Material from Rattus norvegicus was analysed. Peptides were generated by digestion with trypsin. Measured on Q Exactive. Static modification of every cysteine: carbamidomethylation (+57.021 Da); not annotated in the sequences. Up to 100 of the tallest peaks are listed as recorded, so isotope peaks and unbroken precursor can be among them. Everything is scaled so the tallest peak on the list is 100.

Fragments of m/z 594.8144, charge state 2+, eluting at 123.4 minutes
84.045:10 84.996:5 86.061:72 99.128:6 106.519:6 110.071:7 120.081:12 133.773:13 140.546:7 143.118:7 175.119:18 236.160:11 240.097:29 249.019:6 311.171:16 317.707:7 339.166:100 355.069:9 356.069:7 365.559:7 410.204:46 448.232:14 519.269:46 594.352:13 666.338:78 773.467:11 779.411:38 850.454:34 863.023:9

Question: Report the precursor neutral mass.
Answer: The neutral mass is 1187.614 Da, from (m/z − 1.00728) × 2.

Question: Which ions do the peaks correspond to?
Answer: 175.119 y1 +R | 448.232 y4 +AAM | 519.269 y5 +A | 666.338 y6 +F | 779.411 y7 +L | 850.454 y8 +A | 240.097 b2 +[Gln->pyro-Glu]-QQ | 339.166 b3 +V | 410.204 b4 +A | 84.045 a1 | 311.171 a3 | 120.081 immonium F

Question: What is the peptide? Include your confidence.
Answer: [Gln->pyro-Glu]-QQVALFAAAMR (0.99)

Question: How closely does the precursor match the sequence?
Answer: Compared with the calculated m/z (594.8133), the error amounts to +1.8 ppm.

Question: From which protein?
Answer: Acetoacetyl-CoA synthetase (Aacs, Q9JMI1), residues 136 to 146.